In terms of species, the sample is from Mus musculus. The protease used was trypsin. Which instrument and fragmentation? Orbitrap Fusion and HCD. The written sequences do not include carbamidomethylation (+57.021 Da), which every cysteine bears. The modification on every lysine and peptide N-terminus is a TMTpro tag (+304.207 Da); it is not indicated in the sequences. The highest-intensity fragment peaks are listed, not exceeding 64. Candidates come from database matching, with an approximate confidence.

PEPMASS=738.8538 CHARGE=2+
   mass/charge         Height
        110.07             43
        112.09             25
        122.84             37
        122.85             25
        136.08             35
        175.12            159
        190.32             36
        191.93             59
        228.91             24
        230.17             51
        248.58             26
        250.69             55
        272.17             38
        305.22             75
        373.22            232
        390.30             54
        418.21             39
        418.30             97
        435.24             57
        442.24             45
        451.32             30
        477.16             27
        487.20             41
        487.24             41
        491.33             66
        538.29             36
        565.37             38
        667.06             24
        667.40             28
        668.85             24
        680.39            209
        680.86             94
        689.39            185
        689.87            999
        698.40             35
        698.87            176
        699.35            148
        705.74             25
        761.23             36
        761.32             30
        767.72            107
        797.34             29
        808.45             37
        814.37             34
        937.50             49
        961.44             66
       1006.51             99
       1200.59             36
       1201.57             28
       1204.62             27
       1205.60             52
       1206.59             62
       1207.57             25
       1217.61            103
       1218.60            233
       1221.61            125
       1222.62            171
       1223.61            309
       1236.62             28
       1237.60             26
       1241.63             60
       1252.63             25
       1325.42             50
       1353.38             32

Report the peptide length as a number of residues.
Residue count: 9.

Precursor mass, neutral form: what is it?
The value is 1475.693 Da, the product of (m/z − 1.00728) and 2.

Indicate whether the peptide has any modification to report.
Yep: phosphorylation on S6.

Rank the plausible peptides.
LFDQES[Phospho]PTR
P(correct): 99%

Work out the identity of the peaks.
mz,ion
175.12,y1
373.22,y3
418.30,b1
565.37,b2
680.39,b3
808.45,b4
937.50,b5
442.24,y4-H3PO4
699.35,y6-H3PO4
814.37,y7-H3PO4
961.44,y8-H3PO4
1006.51,b6-H3PO4
1204.62,b8-H3PO4
390.30,a1
689.87,precursor-H3PO4++
112.09,imm. R-NH3
305.22,intact tag